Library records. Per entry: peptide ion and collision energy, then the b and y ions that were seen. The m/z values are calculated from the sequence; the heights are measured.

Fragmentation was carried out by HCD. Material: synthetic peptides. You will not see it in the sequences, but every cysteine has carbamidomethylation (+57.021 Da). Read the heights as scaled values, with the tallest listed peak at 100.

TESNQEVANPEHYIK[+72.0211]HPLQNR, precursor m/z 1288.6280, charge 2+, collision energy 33
175.119	12.71 "y1"
231.098	8.62 "b2"
289.162	8.15 "y2"
417.220	13.02 "y3"
560.231	8.28 "b5"
627.357	100.00 "y5"
689.274	17.15 "b6"
689.373	6.29 "y10^2+"
764.416	54.44 "y6"
802.421	13.34 "y12^2+"
894.961	9.23 "y14^2+"
944.495	6.62 "y15^2+"
964.532	38.57 "y7"
1077.616	20.90 "y8"
1173.583	6.55 "y19^2+"
1240.680	34.62 "y9"
1336.576	9.22 "b12"
1377.739	30.13 "y10"
1499.640	10.83 "b13"
1603.834	69.82 "y12"
1612.724	9.05 "b14"
1717.877	14.39 "y13"
1788.914	12.56 "y14"
1949.899	10.24 "b16"

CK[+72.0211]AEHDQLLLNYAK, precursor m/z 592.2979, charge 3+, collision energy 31
147.113	61.08 "y1"
218.150	46.80 "y2"
304.674	0.83 "y5^2+"
361.154	0.56 "b2"
361.216	5.17 "y6^2+"
381.213	35.21 "y3"
417.758	0.62 "y7^2+"
432.191	1.45 "b3"
481.787	0.25 "y8^2+"
495.256	57.86 "y4"
561.234	0.56 "b4"
607.830	24.04 "y10^2+"
608.340	100.00 "y5"
672.351	10.97 "y11^2+"
707.870	50.34 "y12^2+"
721.424	78.12 "y6"
807.928	21.26 "y13^2+"
834.508	40.82 "y7"
941.378	0.20 "b7"
962.567	9.08 "y8"
1077.594	20.50 "y9"
1214.653	1.64 "y10"

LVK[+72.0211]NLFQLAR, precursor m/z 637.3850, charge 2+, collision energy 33
175.119	28.61 "y1"
213.160	12.71 "b2"
246.156	14.40 "y2"
359.240	19.07 "y3"
413.276	11.51 "b3"
487.299	16.28 "y4"
527.319	5.19 "b4"
531.309	11.13 "y8^2+"
580.843	1.26 "y9^2+"
634.367	55.52 "y5"
640.403	2.29 "b5"
747.451	33.03 "y6"
861.494	94.43 "y7"
1061.610	100.00 "y8"
1160.679	6.25 "y9"

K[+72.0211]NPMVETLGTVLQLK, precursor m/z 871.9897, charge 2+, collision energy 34
147.113	13.71 "y1"
260.197	12.78 "y2"
315.166	68.65 "b2"
388.255	15.31 "y3"
412.219	15.53 "b3"
501.340	27.83 "y4"
543.260	11.55 "b4"
600.408	10.47 "y5"
642.328	9.06 "b5"
701.456	7.46 "y6"
714.910	10.92 "y13^2+"
758.477	54.64 "y7"
871.561	100.00 "y8"
972.609	31.49 "y9"
1101.651	56.64 "y10"
1200.720	44.80 "y11"
1331.760	12.50 "y12"
1428.813	67.29 "y13"

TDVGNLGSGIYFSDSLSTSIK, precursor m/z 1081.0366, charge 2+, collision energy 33
147.113	29.32 "y1"
217.082	28.52 "b2"
260.197	8.39 "y2"
316.150	12.72 "b3"
347.229	15.76 "y3"
373.172	9.84 "b4"
448.277	19.17 "y4"
487.215	18.60 "b5"
535.309	40.11 "y5"
600.299	19.57 "b6"
648.393	13.27 "y6"
735.425	45.17 "y7"
801.374	4.58 "b9"
850.452	16.69 "y8"
937.484	44.78 "y9"
1084.552	55.42 "y10"
1247.615	100.00 "y11"
1360.699	15.08 "y12"
1417.721	38.87 "y13"
1504.753	28.25 "y14"
1561.774	71.48 "y15"
1674.859	16.63 "y16"

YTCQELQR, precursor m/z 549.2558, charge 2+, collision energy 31
175.119	30.66 "y1"
265.118	16.48 "b2"
303.178	16.14 "y2"
337.185	1.37 "y5^2+"
416.262	18.58 "y3"
417.200	20.41 "y6^2+"
425.149	1.40 "b3"
467.724	9.81 "y7^2+"
545.304	35.23 "y4"
553.208	0.68 "b4"
673.363	50.63 "y5"
682.250	0.76 "b5"
795.334	0.36 "b6"
833.393	100.00 "y6"
923.393	0.13 "b7"
934.441	34.13 "y7"

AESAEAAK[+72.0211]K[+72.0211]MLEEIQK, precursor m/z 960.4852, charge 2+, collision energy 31
147.113	59.13 "y1"
201.087	100.00 "b2"
275.171	55.27 "y2"
288.119	97.17 "b3"
359.156	75.05 "b4"
388.255	30.22 "y3"
488.199	36.57 "b5"
517.298	80.47 "y4"
545.794	4.61 "y8^2+"
559.236	44.36 "b6"
630.273	36.65 "b7"
645.852	10.58 "y9^2+"
646.341	64.11 "y5"
681.371	4.68 "y10^2+"
716.889	1.29 "y11^2+"
759.425	61.33 "y6"
830.389	63.62 "b8"
860.445	2.53 "y14^2+"
887.432	4.64 "b15^2+"
890.465	93.36 "y7"
1030.505	12.63 "b9"
1090.581	73.78 "y8"
1274.630	8.14 "b11"
1290.697	54.74 "y9"
1361.734	34.55 "y10"
1432.772	30.03 "y11"
1561.814	17.21 "y12"
1632.851	0.92 "y13"
1719.883	6.38 "y14"

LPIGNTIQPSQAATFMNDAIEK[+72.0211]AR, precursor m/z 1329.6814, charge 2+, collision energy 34
175.119	24.63 "y1"
211.144	29.52 "b2"
246.156	8.31 "y2"
324.228	7.63 "b3"
381.250	8.72 "b4"
446.272	14.51 "y3"
495.293	14.78 "b5"
575.315	17.44 "y4"
596.340	28.00 "b6"
688.399	6.47 "y5"
709.424	11.71 "b7"
759.436	55.91 "y6"
837.483	29.54 "b8"
874.463	8.46 "y7"
911.444	4.20 "y16^2+"
988.506	15.05 "y8"
1119.546	16.64 "y9"
1266.615	16.99 "y10"
1367.662	18.96 "y11"
1438.699	24.01 "y12"
1509.737	24.69 "y13"
1637.795	4.30 "y14"
1724.827	8.24 "y15"
1821.880	100.00 "y16"
1949.939	12.81 "y17"

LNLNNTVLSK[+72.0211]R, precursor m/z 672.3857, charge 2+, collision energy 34
175.119	39.55 "y1"
228.134	100.00 "b2"
341.218	8.72 "b3"
375.235	7.86 "y2"
455.261	3.01 "b4"
462.267	37.26 "y3"
575.351	69.09 "y4"
674.420	44.82 "y5"
775.467	40.38 "y6"
889.510	48.17 "y7"
1003.553	78.81 "y8"
1116.637	40.14 "y9"
1230.680	6.10 "y10"

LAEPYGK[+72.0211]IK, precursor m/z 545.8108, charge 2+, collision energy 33
147.113	9.48 "y1"
185.128	70.02 "b2"
260.197	9.94 "y2"
314.171	8.38 "b3"
340.703	3.20 "y5^2+"
389.229	29.20 "y6^2+"
460.313	6.99 "y3"
517.334	35.77 "y4"
680.398	30.88 "y5"
777.451	100.00 "y6"
831.425	1.21 "b7"
906.493	15.38 "y7"
977.530	16.92 "y8"

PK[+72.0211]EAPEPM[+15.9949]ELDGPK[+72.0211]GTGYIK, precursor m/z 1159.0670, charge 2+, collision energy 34
147.113	26.49 "y1"
298.176	86.87 "b2"
427.219	100.00 "b3"
498.256	77.20 "b4"
638.351	17.86 "y6"
724.351	29.39 "b6"
992.541	91.06 "y9"

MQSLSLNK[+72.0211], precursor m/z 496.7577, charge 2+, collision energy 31
219.134	100.00 "y1"
260.106	45.80 "b2"
333.177	58.30 "y2"
347.138	31.79 "b3"
431.237	0.09 "y7^2+"
446.261	8.80 "y3"
460.222	8.36 "b4"
533.293	6.51 "y4"
547.254	9.31 "b5"
660.339	6.44 "b6"
733.409	1.28 "y6"
774.381	3.19 "b7"
861.468	0.32 "y7"

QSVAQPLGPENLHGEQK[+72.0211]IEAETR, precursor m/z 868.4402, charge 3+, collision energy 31
175.119	25.59 "y1"
216.098	12.26 "b2"
276.167	23.40 "y2"
315.166	27.59 "b3"
386.203	16.82 "b4"
476.246	11.00 "y4"
514.262	5.57 "b5"
605.289	5.72 "y5"
611.315	1.12 "b6"
616.810	1.53 "y10^2+"
685.339	9.60 "y11^2+"
718.373	5.96 "y6"
724.399	1.50 "b7"
741.881	9.83 "y12^2+"
878.473	3.51 "b9"
911.950	11.27 "y15^2+"
918.489	5.75 "y7"
940.461	40.67 "y16^2+"
997.003	11.46 "y17^2+"
1045.529	100.00 "y18^2+"
1046.548	76.51 "y8"
1064.537	0.95 "b19^2+"
1145.077	16.33 "y20^2+"
1175.590	10.08 "y9"
1232.612	13.76 "y10"
1234.643	6.40 "b12"
1369.671	17.82 "y11"
1482.755	10.68 "y12"
1879.914	0.95 "y16"